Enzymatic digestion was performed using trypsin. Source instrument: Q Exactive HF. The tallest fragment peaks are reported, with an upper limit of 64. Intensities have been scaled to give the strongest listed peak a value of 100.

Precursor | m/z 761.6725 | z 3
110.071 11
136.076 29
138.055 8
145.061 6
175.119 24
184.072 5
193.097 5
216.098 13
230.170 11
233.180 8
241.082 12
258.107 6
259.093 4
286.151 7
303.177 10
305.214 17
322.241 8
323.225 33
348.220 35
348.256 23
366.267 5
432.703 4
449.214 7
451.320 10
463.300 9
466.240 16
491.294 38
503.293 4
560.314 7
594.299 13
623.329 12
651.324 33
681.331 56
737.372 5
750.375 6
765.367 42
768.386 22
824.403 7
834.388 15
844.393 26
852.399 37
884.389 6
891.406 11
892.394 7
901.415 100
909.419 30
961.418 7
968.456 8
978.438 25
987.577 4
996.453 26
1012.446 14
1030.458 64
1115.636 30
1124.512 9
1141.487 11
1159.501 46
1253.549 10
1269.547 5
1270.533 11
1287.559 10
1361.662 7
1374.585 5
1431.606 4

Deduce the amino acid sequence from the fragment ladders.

Given a precursor m/z of 761.6725 and a charge of 3+, the neutral mass equals 2281.996 Da.

Here is the y series, read from the C-terminus and starting from water plus a proton (19.018):
y1 175.119: +156.101 = R
y2 303.177: +128.058 = Q
y3 466.240: +163.063 = Y
y4 594.299: +128.059 = Q
y5 681.331: +87.032 = S
y6 844.393: +163.062 = Y
y7 901.415: +57.022 = G
y8 1030.458: +129.043 = E
y9 1159.501: +129.043 = E
y10 1287.559: +128.058 = Q
y11 1374.585: +87.026 = S
y12 1431.606: +57.021 = G
Taking the last y ion from MH+ leaves 851.40 = residues left unassigned

b series, read from the N-terminus, starting from a proton (1.007):
b1 491.294: +490.287 = W with the terminal +304.21
b2 651.324: +160.030 = C(+57.02)
b3 765.367: +114.043 = N
b4 852.399: +87.032 = S
b5 909.419: +57.020 = G
b6 996.453: +87.034 = S
b7 1124.512: +128.059 = Q
b8 1253.549: +129.037 = E

We match the spectrum to (tmtpro)-WC(cam)NSGSQEEGYSQYQR, calculated mass 2281.998 Da.

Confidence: 99%
Ion assignments: 136.076 is immonium Y, 145.061 is int(SG), 175.119 is y1, 216.098 is int(SQ), 241.082 is int(EE-18), 258.107 is int(QE), 259.093 is int(EE), 286.151 is y2-17, 303.177 is y2, 305.214 is cleaved tag, 449.214 is y3-17, 463.300 is a1, 466.240 is y3, 491.294 is b1, 594.299 is y4, 623.329 is a2, 651.324 is b2, 681.331 is y5, 737.372 is a3, 765.367 is b3, 824.403 is a4, 834.388 is b4-18, 844.393 is y6, 852.399 is b4, 884.389 is y7-17, 891.406 is b5-18, 892.394 is b5-17, 901.415 is y7, 909.419 is b5, 968.456 is a6, 978.438 is b6-18, 996.453 is b6, 1012.446 is y8-18, 1030.458 is y8, 1124.512 is b7, 1141.487 is y9-18, 1159.501 is y9, 1253.549 is b8, 1269.547 is y10-18, 1270.533 is y10-17, 1287.559 is y10, 1374.585 is y11, 1431.606 is y12